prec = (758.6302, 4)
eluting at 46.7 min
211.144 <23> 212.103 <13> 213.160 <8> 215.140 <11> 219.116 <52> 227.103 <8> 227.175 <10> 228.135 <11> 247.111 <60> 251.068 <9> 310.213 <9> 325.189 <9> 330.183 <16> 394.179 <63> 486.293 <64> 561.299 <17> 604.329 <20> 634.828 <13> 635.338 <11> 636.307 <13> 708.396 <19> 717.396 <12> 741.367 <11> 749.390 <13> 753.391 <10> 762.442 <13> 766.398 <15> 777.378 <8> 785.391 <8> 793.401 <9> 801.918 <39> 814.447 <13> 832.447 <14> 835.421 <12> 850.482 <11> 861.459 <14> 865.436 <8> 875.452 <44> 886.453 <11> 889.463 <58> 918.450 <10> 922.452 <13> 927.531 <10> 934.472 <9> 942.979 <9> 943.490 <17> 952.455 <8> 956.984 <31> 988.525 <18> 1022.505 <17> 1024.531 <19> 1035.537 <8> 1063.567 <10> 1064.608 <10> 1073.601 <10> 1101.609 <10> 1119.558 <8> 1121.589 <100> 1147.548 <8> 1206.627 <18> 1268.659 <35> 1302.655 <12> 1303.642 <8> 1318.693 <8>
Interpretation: KILHGEYDHLPEVAFYMVGDISEAVAK (prob. 0.90)
Modifications: none
Formula: C139H211N33O41S
Monoisotopic mass: 3030.5161 Da
Mass error: -8.0 ppm
Intensity explained: 30%
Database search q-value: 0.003
Peaks accounted for:
211.144 <23>[?] 212.103 <13>[?] 213.160 <8>[?] 215.140 <11>[?] 219.116 <52>[?] 227.103 <8>[?] 227.175 <10>[?] 228.135 <11>[?] 247.111 <60>[?] 251.068 <9>[?] 310.213 <9>[?] 325.189 <9>[?] 330.183 <16>[?] 394.179 <63>[internal YMV] 486.293 <64>[?] 561.299 <17>[?] 604.329 <20>[y6] 634.828 <13>[?] 635.338 <11>[?] 636.307 <13>[?] 708.396 <19>[?] 717.396 <12>[?] 741.367 <11>[?] 749.390 <13>[?] 753.391 <10>[?] 762.442 <13>[?] 766.398 <15>[b13 2+] 777.378 <8>[?] 785.391 <8>[y21 3+] 793.401 <9>[b14-NH3 2+] 801.918 <39>[b14 2+] 814.447 <13>[?] 832.447 <14>[y8] 835.421 <12>[?] 850.482 <11>[?] 861.459 <14>[?] 865.436 <8>[?] 875.452 <44>[b15 2+] 886.453 <11>[?] 889.463 <58>[y9] 918.450 <10>[?] 922.452 <13>[?] 927.531 <10>[?] 934.472 <9>[?] 942.979 <9>[?] 943.490 <17>[?] 952.455 <8>[?] 956.984 <31>[b16 2+] 988.525 <18>[y10] 1022.505 <17>[b17 2+] 1024.531 <19>[?] 1035.537 <8>[?] 1063.567 <10>[?] 1064.608 <10>[?] 1073.601 <10>[?] 1101.609 <10>[?] 1119.558 <8>[?] 1121.589 <100>[?] 1147.548 <8>[?] 1206.627 <18>[b10] 1268.659 <35>[?] 1302.655 <12>[?] 1303.642 <8>[?] 1318.693 <8>[?]

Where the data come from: Source species: Pocillopora acuta. Enzyme: trypsin. Instrument: Q Exactive HF (fragmentation by HCD).